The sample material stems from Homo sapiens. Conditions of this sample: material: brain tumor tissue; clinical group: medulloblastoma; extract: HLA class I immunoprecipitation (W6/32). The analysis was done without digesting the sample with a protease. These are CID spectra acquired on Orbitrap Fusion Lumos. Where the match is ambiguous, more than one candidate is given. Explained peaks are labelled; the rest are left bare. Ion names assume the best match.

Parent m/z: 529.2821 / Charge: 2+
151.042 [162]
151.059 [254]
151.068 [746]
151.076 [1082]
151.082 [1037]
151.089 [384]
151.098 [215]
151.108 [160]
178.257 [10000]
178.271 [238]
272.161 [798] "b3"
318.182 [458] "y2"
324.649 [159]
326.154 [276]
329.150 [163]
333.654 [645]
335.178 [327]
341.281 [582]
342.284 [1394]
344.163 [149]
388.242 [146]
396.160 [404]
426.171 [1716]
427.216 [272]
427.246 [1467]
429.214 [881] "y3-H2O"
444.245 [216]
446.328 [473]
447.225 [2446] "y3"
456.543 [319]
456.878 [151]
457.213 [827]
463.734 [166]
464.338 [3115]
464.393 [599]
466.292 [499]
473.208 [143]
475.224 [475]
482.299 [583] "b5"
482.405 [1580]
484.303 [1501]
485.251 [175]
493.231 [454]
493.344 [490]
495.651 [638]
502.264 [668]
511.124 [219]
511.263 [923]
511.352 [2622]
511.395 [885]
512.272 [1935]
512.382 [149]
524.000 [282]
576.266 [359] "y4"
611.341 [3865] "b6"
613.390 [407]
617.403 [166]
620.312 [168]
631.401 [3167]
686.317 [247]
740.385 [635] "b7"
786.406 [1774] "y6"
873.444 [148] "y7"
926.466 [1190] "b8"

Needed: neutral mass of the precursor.
It is 1056.550 Da, since (m/z − 1.00728) × 2 gives that value.

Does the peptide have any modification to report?
Modifications to report: none.

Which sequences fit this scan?
ALSPLEEWL, 0.99